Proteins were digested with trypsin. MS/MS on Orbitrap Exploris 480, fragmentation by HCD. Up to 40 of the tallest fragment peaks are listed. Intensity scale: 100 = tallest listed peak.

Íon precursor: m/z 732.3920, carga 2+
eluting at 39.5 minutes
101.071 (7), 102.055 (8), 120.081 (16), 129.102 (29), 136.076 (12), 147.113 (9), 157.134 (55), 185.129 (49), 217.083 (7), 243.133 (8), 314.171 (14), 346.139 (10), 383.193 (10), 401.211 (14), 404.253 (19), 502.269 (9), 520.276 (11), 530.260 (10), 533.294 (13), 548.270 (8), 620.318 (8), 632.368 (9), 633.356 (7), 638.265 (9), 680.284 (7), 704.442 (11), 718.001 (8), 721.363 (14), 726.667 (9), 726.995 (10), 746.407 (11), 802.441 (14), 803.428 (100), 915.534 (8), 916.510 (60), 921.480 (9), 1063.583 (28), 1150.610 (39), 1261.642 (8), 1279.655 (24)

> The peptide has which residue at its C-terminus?
K (lysine).

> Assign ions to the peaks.
y1: 147.113
y4: 404.253
y5: 533.294
y6: 632.368
y7: 746.407
y8: 803.428
y9: 916.510
y10: 1063.583
y11: 1150.610
y12: 1279.655
b2: 185.129
b3: 314.171
b5: 548.270
y1-H2O: 129.102
y12-H2O: 1261.642
b4-H2O: 383.193
b5-H2O: 530.260
a2: 157.134
a5: 520.276
ES internal: 217.083
LE internal: 243.133
imm E: 102.055
imm F: 120.081

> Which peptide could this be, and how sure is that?
ALESFLGNVEGSLK
How sure: secure